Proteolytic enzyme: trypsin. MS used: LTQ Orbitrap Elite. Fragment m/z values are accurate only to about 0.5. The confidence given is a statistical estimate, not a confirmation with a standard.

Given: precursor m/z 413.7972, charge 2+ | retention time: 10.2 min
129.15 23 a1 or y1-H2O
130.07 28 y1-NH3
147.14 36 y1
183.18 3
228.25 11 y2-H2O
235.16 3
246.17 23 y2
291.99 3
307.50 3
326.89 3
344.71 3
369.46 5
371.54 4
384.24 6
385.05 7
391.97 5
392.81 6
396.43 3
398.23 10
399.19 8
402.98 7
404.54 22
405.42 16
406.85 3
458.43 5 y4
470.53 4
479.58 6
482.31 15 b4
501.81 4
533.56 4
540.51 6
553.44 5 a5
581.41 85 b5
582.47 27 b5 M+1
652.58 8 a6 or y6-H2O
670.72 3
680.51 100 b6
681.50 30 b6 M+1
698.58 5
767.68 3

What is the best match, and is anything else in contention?
RIVLVVK
Reliability: 99%

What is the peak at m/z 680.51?
The identity of the m/z 680.51 peak is b6: the first 6 residues (RIVLVV), charge 1+.